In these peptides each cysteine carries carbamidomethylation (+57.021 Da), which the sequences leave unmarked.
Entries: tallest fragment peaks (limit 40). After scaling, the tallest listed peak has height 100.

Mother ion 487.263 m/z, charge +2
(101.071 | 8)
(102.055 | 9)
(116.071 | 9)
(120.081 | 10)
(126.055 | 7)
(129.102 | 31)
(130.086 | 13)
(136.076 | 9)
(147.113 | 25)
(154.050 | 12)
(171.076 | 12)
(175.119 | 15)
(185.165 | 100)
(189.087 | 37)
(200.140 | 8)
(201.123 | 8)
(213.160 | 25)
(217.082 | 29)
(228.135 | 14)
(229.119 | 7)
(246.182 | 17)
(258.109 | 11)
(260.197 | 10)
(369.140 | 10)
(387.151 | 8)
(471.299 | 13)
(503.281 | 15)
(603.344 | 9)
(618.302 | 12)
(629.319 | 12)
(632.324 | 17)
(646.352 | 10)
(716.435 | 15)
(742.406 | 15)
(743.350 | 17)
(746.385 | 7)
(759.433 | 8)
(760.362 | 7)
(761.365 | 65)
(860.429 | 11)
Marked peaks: 102.055 immonium E, 129.102 y1-H2O+, 130.086 y1-NH3+, 147.113 y1+, 185.165 a2+, 201.123 int VE-CO, 213.160 b2+, 229.119 int VE, 246.182 y2+, 258.109 int EGA, 387.151 int EEGA, 503.281 y5+, 632.324 y6+, 743.350 y7-H2O+, 761.365 y7+, 860.429 y8+
Peptide call: LVEEGAEVK
Reliability: very high
Bond coverage: 6 of 8; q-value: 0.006; Measured neutral mass: 972.511 Da; Order not shown by the fragments: G5-E7

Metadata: Cleaved with trypsin. Instrument for these spectra: Q Exactive.